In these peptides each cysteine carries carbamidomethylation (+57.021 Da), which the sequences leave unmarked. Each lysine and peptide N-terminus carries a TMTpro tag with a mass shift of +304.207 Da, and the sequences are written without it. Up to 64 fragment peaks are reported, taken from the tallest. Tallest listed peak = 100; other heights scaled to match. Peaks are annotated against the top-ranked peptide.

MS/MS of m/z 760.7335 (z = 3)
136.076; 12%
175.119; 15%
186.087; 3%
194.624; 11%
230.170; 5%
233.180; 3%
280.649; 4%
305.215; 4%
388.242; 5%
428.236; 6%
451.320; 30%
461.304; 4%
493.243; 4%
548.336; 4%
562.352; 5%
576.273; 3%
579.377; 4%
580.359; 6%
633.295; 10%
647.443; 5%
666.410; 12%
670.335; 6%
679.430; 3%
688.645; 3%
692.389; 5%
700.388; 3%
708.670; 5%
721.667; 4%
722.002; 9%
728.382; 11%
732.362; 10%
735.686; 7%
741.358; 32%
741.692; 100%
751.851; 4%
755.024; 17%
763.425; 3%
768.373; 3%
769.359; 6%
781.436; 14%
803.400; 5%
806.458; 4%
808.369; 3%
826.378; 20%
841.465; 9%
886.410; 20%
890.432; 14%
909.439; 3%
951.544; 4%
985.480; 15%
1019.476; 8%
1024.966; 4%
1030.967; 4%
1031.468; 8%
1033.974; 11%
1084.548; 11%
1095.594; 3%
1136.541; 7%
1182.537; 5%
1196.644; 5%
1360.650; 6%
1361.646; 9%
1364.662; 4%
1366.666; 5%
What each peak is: 451.320: y1; 579.377: y2; 666.410: y3; 781.436: y4; 951.544: y6; 1095.594: y8; 1196.644: y9; 670.335: b3; 886.410: b5; 985.480: b6; 1084.548: b7; 562.352: y2-NH3; 763.425: y4-H2O; 136.076: immonium Y; 305.215: tag ion
Potential peptides: {"YSN(+0.98)SEVVTGSGLDSQK": 0.95}
Modifications: deamidation on N3 | Elemental formula: C85[13C]14H160N20[15N]4O36 | Precursor error: +0.4 ppm | Share of listed intensity explained: 25% | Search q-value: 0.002 | Organism: Mus musculus | Observed mass: 2279.179 Da | Residues whose order the peaks leave open: Y1-N3, S4-E5, G9-S10, G11-L12

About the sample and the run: Origin (species): Mus musculus. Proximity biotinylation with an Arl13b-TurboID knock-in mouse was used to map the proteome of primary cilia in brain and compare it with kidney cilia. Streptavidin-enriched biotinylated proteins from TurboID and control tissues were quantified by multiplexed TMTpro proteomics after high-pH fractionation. Sample conditions: extract: streptavidin-enriched biotinylated proteins; fraction: fraction 3. Cleavage enzyme: trypsin. The method of fragmentation was HCD.